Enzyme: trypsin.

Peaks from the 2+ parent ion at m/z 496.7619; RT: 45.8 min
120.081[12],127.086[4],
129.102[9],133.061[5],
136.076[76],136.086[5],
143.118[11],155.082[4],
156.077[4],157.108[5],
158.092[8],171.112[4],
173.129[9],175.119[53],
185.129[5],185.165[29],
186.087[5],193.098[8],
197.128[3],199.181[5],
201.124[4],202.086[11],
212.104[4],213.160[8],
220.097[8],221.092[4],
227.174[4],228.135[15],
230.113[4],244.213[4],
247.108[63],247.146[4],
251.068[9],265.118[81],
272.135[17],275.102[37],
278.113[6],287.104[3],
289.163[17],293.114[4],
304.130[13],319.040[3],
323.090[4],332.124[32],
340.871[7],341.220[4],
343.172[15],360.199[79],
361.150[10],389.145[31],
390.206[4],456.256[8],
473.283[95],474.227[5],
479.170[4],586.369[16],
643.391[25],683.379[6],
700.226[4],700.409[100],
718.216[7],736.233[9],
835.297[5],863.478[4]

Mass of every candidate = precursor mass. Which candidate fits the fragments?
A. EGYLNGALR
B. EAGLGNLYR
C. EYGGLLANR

C = EYGGLLANR. The number of matched b and y ions is 3 for A, 2 for B and 9 for C.

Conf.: near certain
Annotated peaks:
175.119,y1
289.163,y2
360.199,y3
473.283,y4
586.369,y5
643.391,y6
700.409,y7
863.478,y8
293.114,b2
157.108,y1-H2O
158.092,y1-NH3
272.135,y2-NH3
343.172,y3-NH3
456.256,y4-NH3
683.379,y7-NH3
275.102,b2-H2O
332.124,b3-H2O
389.145,b4-H2O
265.118,a2
143.118,internal-GL-CO
171.112,internal-GL
185.129,internal-LA
186.087,internal-AN
193.098,internal-YG-CO
199.181,internal-LL-CO
221.092,internal-YG
227.174,internal-LL
228.135,internal-GGL
278.113,internal-YGG
341.220,internal-GGLL
136.076,Y immonium